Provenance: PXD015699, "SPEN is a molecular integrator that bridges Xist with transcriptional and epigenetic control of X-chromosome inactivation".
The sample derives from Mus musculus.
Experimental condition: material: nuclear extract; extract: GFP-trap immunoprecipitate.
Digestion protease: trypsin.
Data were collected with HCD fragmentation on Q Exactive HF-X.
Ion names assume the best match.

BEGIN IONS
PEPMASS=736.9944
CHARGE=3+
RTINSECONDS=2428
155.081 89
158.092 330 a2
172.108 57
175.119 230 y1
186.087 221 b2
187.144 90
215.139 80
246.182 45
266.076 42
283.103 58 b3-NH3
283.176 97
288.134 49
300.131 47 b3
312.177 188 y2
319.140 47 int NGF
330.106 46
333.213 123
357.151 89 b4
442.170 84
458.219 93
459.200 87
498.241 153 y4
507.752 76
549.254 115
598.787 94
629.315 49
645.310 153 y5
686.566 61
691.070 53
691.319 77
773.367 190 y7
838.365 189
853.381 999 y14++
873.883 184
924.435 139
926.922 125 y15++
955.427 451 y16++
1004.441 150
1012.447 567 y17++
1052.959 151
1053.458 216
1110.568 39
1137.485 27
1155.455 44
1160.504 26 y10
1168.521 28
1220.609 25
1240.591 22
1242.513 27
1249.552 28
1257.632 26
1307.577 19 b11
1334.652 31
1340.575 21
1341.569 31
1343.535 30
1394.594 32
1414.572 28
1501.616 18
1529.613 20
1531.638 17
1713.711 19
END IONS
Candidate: NANGFPYREEEEGAFGEHR
Confidence: 99%
PTMs: none | Bond coverage: 11 of 18 | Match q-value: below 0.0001 | Source protein: Microtubule-associated protein 2 (Map2, P20357) | Location: 44-62 | Order not fixed by the main ion series: N1-A2, P6-E9, G13-A14, G16-E17